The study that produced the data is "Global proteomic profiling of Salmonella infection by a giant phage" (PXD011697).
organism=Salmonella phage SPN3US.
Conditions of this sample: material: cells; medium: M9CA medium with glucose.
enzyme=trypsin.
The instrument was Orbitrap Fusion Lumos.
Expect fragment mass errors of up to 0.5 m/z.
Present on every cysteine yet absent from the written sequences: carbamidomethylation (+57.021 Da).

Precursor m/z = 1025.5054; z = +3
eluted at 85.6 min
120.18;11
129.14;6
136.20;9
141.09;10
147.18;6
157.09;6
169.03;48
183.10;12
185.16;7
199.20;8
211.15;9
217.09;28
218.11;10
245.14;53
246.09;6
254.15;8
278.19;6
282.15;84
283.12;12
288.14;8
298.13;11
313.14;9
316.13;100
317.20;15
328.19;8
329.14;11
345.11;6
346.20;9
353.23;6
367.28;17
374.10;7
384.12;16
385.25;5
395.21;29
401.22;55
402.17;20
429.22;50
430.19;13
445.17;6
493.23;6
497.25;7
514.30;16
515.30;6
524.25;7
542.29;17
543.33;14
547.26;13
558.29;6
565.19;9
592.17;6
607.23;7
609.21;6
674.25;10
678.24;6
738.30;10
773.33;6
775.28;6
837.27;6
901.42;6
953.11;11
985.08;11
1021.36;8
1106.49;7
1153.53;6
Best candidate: FPAIIYGGSEAPIAIELDHDQVMNM(ox)QAK
Confidence: 80%
Lower-ranked matches: FPAIIYGGSEAPIAIELDHDQVM(ox)NMQAK (confidence 5%)
Measured neutral mass: 3073.494 Da
Explained peaks for the first candidate: b_3+ at 316.13 | a_4+ at 401.22 | b_2+ at 245.14 | b_4+ at 429.22 | a_2+ at 217.09 | b_5+ at 542.29 | a_5+ at 514.30 | b_4+ M+1 at 430.19 | b_3-H2O+ at 298.13 | y_3-NH3+ at 329.14 | y_17++ at 985.08 | y_2+ at 218.11 | y_6+ at 738.30 | y_3+ at 346.20 | y_3-H2O+ at 328.19 | a_3+ at 288.14 | b_5-H2O+ at 524.25 | y_5+ at 607.23 | b_11+ at 1106.49 | y_1+ at 147.18 | y_4+ at 493.23 | y_10++ at 609.21 | y_1-H2O+ at 129.14 | y_7+ at 837.27